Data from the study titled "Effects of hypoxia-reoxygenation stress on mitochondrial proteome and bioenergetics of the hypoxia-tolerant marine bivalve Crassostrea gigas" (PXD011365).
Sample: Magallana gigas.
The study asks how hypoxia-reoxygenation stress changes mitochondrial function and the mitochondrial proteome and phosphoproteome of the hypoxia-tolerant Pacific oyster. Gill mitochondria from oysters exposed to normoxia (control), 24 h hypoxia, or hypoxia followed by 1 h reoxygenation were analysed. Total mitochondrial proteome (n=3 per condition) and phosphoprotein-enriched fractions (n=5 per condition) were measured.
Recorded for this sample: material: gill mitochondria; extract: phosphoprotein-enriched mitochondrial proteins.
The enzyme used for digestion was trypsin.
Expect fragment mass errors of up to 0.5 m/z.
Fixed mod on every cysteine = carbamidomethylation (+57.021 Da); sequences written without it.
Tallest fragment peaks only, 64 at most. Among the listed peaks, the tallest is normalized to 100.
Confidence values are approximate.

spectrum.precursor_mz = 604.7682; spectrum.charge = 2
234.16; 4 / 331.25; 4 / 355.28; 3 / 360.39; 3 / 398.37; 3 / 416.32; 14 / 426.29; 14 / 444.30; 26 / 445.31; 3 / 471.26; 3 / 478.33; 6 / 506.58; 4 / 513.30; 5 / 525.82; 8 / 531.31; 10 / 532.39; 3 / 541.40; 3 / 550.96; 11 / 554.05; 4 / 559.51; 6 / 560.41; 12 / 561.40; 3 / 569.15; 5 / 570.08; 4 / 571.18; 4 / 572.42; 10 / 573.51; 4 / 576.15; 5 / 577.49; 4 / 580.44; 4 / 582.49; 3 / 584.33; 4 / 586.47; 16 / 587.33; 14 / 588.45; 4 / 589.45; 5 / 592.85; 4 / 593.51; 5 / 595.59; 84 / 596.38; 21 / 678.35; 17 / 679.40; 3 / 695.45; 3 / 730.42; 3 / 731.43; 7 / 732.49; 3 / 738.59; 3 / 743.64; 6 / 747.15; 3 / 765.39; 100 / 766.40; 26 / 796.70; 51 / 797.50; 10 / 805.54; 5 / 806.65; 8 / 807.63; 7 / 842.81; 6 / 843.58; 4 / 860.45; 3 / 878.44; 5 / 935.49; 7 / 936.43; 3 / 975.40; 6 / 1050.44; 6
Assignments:
* 234.16 = y(2)
* 416.32 = a(5)
* 426.29 = b(5)-H2O
* 444.30 = b(5)
* 445.31 = b(5) 13C
* 478.33 = y(4)
* 513.30 = b(6)-H2O
* 525.82 = y(10) 2+
* 531.31 = b(6)
* 532.39 = b(6) 13C
* 560.41 = y(11)-H2O 2+
* 584.33 = b(7)-H2O
* 595.59 = parent-H2O 2+
* 678.35 = y(6)
* 679.40 = y(6) 13C
* 731.43 = b(8)
* 732.49 = b(8) 13C
* 765.39 = y(7)
* 766.40 = y(7) 13C
* 878.44 = y(8)
* 935.49 = y(9)
* 936.43 = y(9) 13C
* 975.40 = b(10)
* 1050.44 = y(10)
Proposed peptide: ASDGISAEEDSK
P(correct): 99%
PTMs: none | Molecular formula: C47H77N13O24 | Theoretical neutral mass: 1207.5204 Da | Observed mass: 1207.522 Da | Stretches of unproven order: A1-S2, A7-E8, E9-D10, S11-K12